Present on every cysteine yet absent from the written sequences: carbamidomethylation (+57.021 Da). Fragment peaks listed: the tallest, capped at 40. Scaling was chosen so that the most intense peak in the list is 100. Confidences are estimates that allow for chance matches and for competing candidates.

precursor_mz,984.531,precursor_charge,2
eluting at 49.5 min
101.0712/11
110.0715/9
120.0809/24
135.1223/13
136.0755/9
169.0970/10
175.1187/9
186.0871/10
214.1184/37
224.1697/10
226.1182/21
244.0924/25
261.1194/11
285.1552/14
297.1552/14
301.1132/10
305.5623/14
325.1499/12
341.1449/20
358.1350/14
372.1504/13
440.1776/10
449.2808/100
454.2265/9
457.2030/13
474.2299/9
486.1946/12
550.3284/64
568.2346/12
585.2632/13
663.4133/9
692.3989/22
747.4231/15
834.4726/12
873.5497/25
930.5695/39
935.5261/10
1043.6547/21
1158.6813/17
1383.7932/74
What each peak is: 224.17 -> y2; 449.28 -> y4; 550.33 -> y5; 663.41 -> y6; 873.55 -> y8; 930.57 -> y9; 1043.65 -> y10; 1158.68 -> y11; 1383.79 -> y14; 692.40 -> y14^2; 214.12 -> b2; 285.16 -> b3; 457.20 -> b5; 585.26 -> b6; 135.12 -> y1-H2O; 747.42 -> y15-H2O^2; 325.15 -> b4-NH3; 440.18 -> b5-NH3; 568.23 -> b6-NH3; 186.09 -> int NA; 226.12 -> int QP; 244.09 -> int DQ; 297.16 -> int PQA; 301.11 -> int GDQ; 341.14 -> int DQP; 358.14 -> int NAGD; 372.15 -> int AGDQ; 454.23 -> int PGADL; 101.07 -> Q immonium
Candidate sequences:
* VNAGDQPGADLGPLITPQAK[+6.0201] | firm
Mods: a heavy SILAC label on K20
Backbone bonds with an ion: 12 of 19
Protein's organism: Mus musculus
Order taken from the database: V1-N2, G4-D5, P7-A9, P13-L14, P17-Q18, A19-K20

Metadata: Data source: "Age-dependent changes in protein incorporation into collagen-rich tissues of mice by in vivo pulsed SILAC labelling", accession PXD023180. Organism: Mus musculus. Proteins were proteolysed with trypsin. The fragmentation method was HCD.